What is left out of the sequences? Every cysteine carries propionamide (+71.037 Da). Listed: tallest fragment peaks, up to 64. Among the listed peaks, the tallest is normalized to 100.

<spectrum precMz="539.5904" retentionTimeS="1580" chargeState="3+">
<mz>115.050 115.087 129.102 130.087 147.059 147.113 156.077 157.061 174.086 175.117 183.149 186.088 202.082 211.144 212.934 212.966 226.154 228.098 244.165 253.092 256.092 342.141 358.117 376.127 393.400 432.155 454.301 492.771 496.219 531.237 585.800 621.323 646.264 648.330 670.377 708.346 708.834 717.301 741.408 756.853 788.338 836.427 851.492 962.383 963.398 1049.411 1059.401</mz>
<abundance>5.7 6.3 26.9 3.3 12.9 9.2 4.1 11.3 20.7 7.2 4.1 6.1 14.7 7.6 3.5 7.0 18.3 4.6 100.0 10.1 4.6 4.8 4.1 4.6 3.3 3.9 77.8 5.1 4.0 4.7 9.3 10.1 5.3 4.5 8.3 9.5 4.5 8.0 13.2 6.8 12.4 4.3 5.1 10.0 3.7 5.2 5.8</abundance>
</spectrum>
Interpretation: NSCAADDKATDPLPK - high
Modified residues: only the fixed ones
Formula: C66H109N19O26S
Theoretical neutral mass: 1615.7512 Da
Explained intensity: 68%
Bond coverage: 9 of 14
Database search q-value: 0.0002
From protein: Glycine amidinotransferase, mitochondrial (GATM, Q2HJ74)
Residues: 48-62
Residues whose order the peaks leave open: N1-S2, A5-D6, D7-K8, T10-D11, P12-L13
Annotated peaks:
y_1-H2O: 129.102
y_1-NH3: 130.087
y_1: 147.113
a_2: 174.086
internal PL-CO: 183.149
b_2: 202.082
internal PL: 211.144
y_2-H2O: 226.154
y_2: 244.165
b_3-H2O: 358.117
b_3: 376.127
internal CAAD: 432.155
y_4: 454.301
y_9²⁺: 492.771
y_11²⁺: 585.800
y_12²⁺: 621.323
y_6: 670.377
y_13²⁺: 708.346
y_7: 741.408
y_8-H2O: 851.492

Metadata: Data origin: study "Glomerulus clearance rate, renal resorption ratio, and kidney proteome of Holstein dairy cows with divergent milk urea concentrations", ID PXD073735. Sample species: Bos taurus. Sample conditions: strain: German Holstein; material: kidney cortex and medulla; medium: total mixed ration, 15% crude protein. Digestion protease: trypsin. Mass spectrometer: Q Exactive HF.